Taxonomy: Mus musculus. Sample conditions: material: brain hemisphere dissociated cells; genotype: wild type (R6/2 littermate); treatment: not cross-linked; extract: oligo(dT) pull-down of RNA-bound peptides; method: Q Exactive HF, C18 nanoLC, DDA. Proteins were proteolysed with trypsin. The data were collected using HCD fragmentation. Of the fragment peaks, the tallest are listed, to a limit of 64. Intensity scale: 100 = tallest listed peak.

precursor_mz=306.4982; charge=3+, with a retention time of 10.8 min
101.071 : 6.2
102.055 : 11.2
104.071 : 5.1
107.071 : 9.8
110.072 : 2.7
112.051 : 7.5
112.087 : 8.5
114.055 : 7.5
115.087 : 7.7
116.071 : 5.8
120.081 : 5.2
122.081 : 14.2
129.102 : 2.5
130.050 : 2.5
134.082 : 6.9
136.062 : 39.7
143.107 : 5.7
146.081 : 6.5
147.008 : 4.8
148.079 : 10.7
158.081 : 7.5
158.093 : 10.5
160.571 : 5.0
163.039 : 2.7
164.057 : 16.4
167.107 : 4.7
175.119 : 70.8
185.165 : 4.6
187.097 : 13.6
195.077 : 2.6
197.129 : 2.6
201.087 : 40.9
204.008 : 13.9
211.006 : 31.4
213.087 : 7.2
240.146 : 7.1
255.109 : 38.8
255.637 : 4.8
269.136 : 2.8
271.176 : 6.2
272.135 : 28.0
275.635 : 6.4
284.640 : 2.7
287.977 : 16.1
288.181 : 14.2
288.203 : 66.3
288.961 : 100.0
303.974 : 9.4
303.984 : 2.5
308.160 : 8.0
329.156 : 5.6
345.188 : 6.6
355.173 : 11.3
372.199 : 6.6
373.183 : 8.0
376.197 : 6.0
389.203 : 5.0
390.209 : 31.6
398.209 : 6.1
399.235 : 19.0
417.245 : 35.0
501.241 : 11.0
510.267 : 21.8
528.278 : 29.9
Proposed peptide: DRTQELR [0.99]
Modified residues: none
Chemical formula: C36H64N14O14
Calculated mass: 916.4726 Da
Precursor error: +0.1 ppm
Cleavages seen: 5 of 6
Precursor neutral mass: 916.473 Da
Annotated peaks:
Imm-Q: 101.071
Imm-E: 102.055
Imm-R-NH3: 112.087
y(1)-NH3: 158.093
y(1): 175.119
b(3)++: 187.097
b(2)-NH3: 255.109
y(2)-NH3: 271.176
b(2): 272.135
y(2): 288.203
a(3): 345.188
b(3)-H2O: 355.173
b(3): 373.183
y(3)-H2O: 399.235
y(3): 417.245
b(4): 501.241
y(4)-NH3: 528.278